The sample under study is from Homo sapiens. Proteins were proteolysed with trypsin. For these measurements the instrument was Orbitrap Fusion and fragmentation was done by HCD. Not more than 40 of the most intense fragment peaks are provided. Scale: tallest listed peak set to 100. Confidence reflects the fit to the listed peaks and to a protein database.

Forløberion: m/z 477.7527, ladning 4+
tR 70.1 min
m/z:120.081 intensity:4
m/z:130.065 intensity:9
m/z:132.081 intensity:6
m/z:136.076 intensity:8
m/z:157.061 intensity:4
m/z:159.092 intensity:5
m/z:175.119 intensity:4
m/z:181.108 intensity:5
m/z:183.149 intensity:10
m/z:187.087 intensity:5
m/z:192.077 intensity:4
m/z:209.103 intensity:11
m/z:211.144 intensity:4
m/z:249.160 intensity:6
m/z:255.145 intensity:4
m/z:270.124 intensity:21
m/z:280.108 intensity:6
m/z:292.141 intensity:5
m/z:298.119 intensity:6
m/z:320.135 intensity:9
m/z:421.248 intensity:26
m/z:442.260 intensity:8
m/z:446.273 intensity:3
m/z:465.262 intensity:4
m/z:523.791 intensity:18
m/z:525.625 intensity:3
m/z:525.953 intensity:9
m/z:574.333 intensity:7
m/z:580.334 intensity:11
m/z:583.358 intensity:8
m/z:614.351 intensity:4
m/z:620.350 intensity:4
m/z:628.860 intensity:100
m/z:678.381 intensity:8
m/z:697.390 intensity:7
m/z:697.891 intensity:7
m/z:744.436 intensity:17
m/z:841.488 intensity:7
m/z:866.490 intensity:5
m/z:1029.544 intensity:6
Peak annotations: Y immonium (136.076), W immonium (159.092), y1 (175.119), int. AH-CO (181.108), int. PL-CO (183.149), int. AH (209.103), int. PL (211.144), y2-NH3 (255.145), b2-H2O (298.119), y8^2+ (442.260), y12^3+ (465.262), y9^2+ (523.791), y10^2+ (580.334), y5 (583.358), y11-NH3^2+ (620.350), y11^2+ (628.860), y12^2+ (697.390), y12^2+ isotope (697.891), y8-NH3 (866.490), y9-NH3 (1029.544)
Likeliest peptide: EWQAHPLYGSRPTLPR (prob. 0.90)
Modified residues: none
Mass error: +0.8 ppm
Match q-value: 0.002
Protein match: Prenylcysteine oxidase 1-like (PCYOX1L, Q8NBM8)
Residues: 421-436
Peptide ends: one end was not made by the enzyme
Order not shown by the fragments: E1-A4, G9-R11, P12-P15